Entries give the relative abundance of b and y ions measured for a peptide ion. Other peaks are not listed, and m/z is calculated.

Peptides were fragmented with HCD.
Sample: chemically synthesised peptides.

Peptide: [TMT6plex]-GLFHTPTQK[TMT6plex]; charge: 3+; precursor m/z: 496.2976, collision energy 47
287.1917 -> I=440 "b1"
342.7052 -> I=30 "b4²⁺"
376.2757 -> I=360 "y1"
393.2290 -> I=20 "b5²⁺"
400.2757 -> I=999 "b2"
504.3343 -> I=200 "y2"
547.3442 -> I=679 "b3"
605.3820 -> I=190 "y3"
684.4031 -> I=40 "b4"
702.4348 -> I=90 "y4"

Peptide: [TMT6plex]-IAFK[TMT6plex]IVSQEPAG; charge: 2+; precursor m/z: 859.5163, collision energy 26
147.0764 -> I=10 "y2"
244.1292 -> I=150 "y3"
343.2543 -> I=40 "b1"
373.1718 -> I=20 "y4"
414.2914 -> I=20 "b2"
561.3598 -> I=10 "b3"
565.8887 -> I=110 "b6²⁺"
588.2624 -> I=20 "y6"
609.4047 -> I=30 "b7²⁺"
673.4340 -> I=120 "b8²⁺"
737.9553 -> I=999 "b9²⁺"
786.4817 -> I=100 "b10²⁺"
822.0002 -> I=170 "b11²⁺"
918.6177 -> I=20 "b4"
1031.7018 -> I=20 "b5"
1130.7701 -> I=50 "b6"
1157.6727 -> I=10 "y9"
1217.8022 -> I=20 "b7"
1304.7412 -> I=10 "y10"
1345.8608 -> I=30 "b8"
1375.7783 -> I=30 "y11"
1474.9033 -> I=110 "b9"

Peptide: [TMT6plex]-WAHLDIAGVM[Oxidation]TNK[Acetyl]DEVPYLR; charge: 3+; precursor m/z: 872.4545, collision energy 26
175.1190 -> I=70 "y1"
288.2030 -> I=50 "y2"
312.6764 -> I=50 "b3²⁺"
426.7319 -> I=450 "b5²⁺"
451.2664 -> I=40 "y3"
483.2740 -> I=210 "b6²⁺"
487.2866 -> I=40 "b2"
518.7925 -> I=230 "b7²⁺"
547.3032 -> I=450 "b8²⁺"
548.3191 -> I=999 "y4"
596.8375 -> I=200 "b9²⁺"
624.3455 -> I=100 "b3"
647.3875 -> I=140 "y5"
670.3552 -> I=180 "b10²⁺"
720.8790 -> I=90 "b11²⁺"
776.4301 -> I=80 "y6"
777.9005 -> I=50 "b12²⁺"
852.4565 -> I=240 "b5"
862.9532 -> I=100 "b13²⁺"
891.4570 -> I=160 "y7"
965.5406 -> I=80 "b6"
984.9880 -> I=100 "b15²⁺"
1034.5222 -> I=160 "b16²⁺"
1036.5778 -> I=170 "b7"
1061.5626 -> I=80 "y8"
1093.5992 -> I=80 "b8"
1175.6055 -> I=100 "y9"
1192.6676 -> I=90 "b9"
1276.6532 -> I=70 "y10"
1423.6886 -> I=60 "y11"

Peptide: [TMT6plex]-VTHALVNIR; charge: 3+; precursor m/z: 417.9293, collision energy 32
175.1190 -> I=160 "y1"
284.1762 -> I=999 "b3²⁺"
288.2030 -> I=50 "y2"
319.6948 -> I=400 "b4²⁺"
329.2386 -> I=180 "b1"
376.2368 -> I=100 "b5²⁺"
402.2459 -> I=210 "y3"
411.7509 -> I=30 "y7²⁺"
425.7710 -> I=20 "b6²⁺"
430.2863 -> I=649 "b2"
462.2747 -> I=10 "y8²⁺"
482.7925 -> I=20 "b7²⁺"
501.3144 -> I=579 "y4"
567.3452 -> I=220 "b3"
614.3984 -> I=589 "y5"
638.3823 -> I=80 "b4"
685.4355 -> I=440 "y6"
822.4944 -> I=10 "y7"

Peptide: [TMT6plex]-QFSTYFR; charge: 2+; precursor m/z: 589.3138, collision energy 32
175.1190 -> I=999 "y1"
322.1874 -> I=80 "y2"
358.2288 -> I=509 "b1"
485.2507 -> I=40 "y3"
505.2972 -> I=180 "b2"
586.2984 -> I=70 "y4"
592.3292 -> I=220 "b3"
673.3304 -> I=180 "y5"
693.3769 -> I=609 "b4"
820.3988 -> I=430 "y6"
856.4402 -> I=609 "b5"
1003.5087 -> I=220 "b6"